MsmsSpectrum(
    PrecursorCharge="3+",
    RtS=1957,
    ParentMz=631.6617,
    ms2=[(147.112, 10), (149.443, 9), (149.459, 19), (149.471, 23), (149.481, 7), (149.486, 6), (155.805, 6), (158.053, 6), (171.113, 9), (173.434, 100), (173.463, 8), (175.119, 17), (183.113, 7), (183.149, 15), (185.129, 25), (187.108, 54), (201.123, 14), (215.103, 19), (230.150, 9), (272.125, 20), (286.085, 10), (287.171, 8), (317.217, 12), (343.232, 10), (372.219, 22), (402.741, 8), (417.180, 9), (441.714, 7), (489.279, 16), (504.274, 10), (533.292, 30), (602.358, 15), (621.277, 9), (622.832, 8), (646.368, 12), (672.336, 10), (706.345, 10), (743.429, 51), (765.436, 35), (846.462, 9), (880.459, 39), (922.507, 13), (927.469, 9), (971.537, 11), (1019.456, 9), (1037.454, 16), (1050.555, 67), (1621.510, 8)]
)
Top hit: (+42.01)-M(+15.99)NITKFEDLPISEGIK
Match probability: 0.99
Alternatives: -
Formula: C84H137N19O28S | Monoisotopic mass: 1891.9601 Da | Cleavages seen: 8 of 15 | From protein: ATP-dependent RNA helicase CshA (CD630_07610, Q189V7) | Protein's organism: Clostridioides difficile | Neutral mass: 1891.963 Da
Explained peaks:
mz,ion
743.43,y7
533.29,y5
372.22,y7^2
1037.45,b8
317.22,y3
646.37,y6
971.54,y9
286.09,b2-H2O
343.23,int. ITK
672.34,b11-NH3^2
147.11,y1
1019.46,b8-H2O
417.18,b3

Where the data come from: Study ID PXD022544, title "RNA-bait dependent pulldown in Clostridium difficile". The sample was prepared from Clostridioides difficile 630. Bait RNAs coupled to adaptor-biotin streptavidin Dynabeads M-270; lysate applied, washed, eluted with LDS sample buffer; LC-MS/MS on Orbitrap Fusion. Conditions of this sample: strain: 630; material: cell lysate; extract: RNA-bait pull-down eluate (streptavidin beads). Enzyme used for proteolysis: trypsin. Fragmentation by HCD; spectra measured on Orbitrap Fusion.